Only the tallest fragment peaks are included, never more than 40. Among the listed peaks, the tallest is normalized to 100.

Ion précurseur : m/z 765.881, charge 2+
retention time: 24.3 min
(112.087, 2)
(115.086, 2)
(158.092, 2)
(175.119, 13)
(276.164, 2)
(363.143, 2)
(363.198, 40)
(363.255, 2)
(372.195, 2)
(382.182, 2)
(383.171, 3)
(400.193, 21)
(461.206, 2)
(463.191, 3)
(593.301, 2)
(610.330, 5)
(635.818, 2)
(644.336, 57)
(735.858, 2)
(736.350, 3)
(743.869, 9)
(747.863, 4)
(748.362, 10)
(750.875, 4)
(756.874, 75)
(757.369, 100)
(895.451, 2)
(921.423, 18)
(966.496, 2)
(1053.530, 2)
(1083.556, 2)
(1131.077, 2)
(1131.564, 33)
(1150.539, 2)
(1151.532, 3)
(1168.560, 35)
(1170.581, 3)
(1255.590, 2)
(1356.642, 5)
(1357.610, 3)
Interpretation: QDRPLPSTASDSTR (confidence 99%)
Modified residues: none
Molecular formula: C61H103N21O25
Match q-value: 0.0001
Observed mass: 1529.747 Da
Order taken from the database: Q1-D2, P4-L5, P6-A9
Interpreted peaks:
| m/z | ion |
|---|---|
| 757.369 | prec-NH3++ |
| 756.874 | prec-H2O++ |
| 644.336 | y12++ |
| 363.198 | y3 |
| 1168.560 | b11 |
| 1131.564 | y11 |
| 400.193 | b3 |
| 921.423 | y9 |
| 175.119 | y1 |
| 610.330 | b5 |
| 1356.642 | b13 |
| 383.171 | b3-NH3 |
| 1151.532 | b11-NH3 |
| 966.496 | b9 |
| 1053.530 | b10 |
| 158.092 | y1-NH3 |
| 1255.590 | b12 |
| 593.301 | b5-NH3 |
| 382.182 | b3-H2O |
| 276.164 | y2 |
| 372.195 | a3 |
| 635.818 | y12-NH3++ |
| 112.087 | imm. R-NH3 |
| 1150.539 | b11-H2O |

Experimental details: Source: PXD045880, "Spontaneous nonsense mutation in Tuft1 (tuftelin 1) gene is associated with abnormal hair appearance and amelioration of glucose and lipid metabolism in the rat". Sample from Rattus norvegicus. Recorded for this sample: strain: BXH6 recombinant inbred; material: liver; genotype: wild type. Proteins were cut into peptides with trypsin. Instrument: Orbitrap Exploris 480, HCD.